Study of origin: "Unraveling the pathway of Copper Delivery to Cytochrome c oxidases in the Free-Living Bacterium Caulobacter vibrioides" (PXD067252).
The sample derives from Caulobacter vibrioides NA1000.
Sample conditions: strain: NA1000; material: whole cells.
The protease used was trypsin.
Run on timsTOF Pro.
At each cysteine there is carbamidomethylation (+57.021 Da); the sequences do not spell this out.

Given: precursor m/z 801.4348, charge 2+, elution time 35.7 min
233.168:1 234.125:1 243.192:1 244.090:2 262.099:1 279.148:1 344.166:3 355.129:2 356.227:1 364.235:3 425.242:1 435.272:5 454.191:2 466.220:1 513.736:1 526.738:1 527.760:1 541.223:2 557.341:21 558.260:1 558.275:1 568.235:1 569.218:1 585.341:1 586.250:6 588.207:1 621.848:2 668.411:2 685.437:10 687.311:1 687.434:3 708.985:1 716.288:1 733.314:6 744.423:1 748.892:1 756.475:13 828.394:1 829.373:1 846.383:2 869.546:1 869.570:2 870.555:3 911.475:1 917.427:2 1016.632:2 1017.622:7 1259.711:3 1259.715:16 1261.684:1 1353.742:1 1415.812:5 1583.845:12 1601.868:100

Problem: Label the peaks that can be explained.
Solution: y5 at 557.341 | y6 +K at 685.437 | y7 +A at 756.475 | y8 +L at 869.546 | y9 +F at 1016.632 | y11 +NE at 1259.711 | y13 +GV at 1415.812 | b3 +DAG at 244.090 | b6 +VNE at 586.250 | b7 +F at 733.314 | b8 +L at 846.383 | b9 +A at 917.427 | y6-NH3 at 668.411 | y11-NH3(2+) at 621.848 | b6-H2O at 568.235 | b6-NH3 at 569.218 | b7-NH3 at 716.288 | b8-H2O at 828.394 | b8-NH3 at 829.373 | precursor at 1601.868

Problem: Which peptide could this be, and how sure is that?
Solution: DAGVNEFLAKPITAR - high

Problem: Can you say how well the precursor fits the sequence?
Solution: The theoretical value, m/z 801.4359, yields a relative error of -1.4 ppm.